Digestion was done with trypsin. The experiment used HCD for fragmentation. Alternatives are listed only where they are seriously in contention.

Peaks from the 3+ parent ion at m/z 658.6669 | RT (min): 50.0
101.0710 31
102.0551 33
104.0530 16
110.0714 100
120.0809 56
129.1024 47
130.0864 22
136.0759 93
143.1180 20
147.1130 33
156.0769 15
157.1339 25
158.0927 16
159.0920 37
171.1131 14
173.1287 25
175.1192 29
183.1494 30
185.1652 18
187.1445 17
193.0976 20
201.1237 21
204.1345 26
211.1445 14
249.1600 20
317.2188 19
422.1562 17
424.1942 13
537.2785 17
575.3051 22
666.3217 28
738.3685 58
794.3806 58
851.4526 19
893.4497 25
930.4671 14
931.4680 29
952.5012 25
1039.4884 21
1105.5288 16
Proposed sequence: NATHIEQVETLYEELGK
Estimated confidence: secure
Calculated monoisotopic mass: 1972.9742 Da
Precursor error: +2.4 ppm
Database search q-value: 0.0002
Stretches of unproven order: A2-H4
Labelled peaks:
101.0710 31 imm(Q)
102.0551 33 imm(E)
104.0530 16 n/a
110.0714 100 imm(H)
120.0809 56 n/a
129.1024 47 y1-H2O
130.0864 22 y1-NH3
136.0759 93 imm(Y)
143.1180 20 internal-LG-CO
147.1130 33 y1
156.0769 15 n/a
157.1339 25 n/a
158.0927 16 a2
159.0920 37 n/a
171.1131 14 internal-LG
173.1287 25 n/a
175.1192 29 n/a
183.1494 30 n/a
185.1652 18 n/a
187.1445 17 n/a
193.0976 20 n/a
201.1237 21 n/a
204.1345 26 y2
211.1445 14 n/a
249.1600 20 n/a
317.2188 19 y3
422.1562 17 internal-YEE
424.1942 13 b4
537.2785 17 b5
575.3051 22 y5
666.3217 28 b6
738.3685 58 y6
794.3806 58 b7
851.4526 19 y7
893.4497 25 b8
930.4671 14 y16++
931.4680 29 n/a
952.5012 25 y8
1039.4884 21 n/a
1105.5288 16 b10-H2O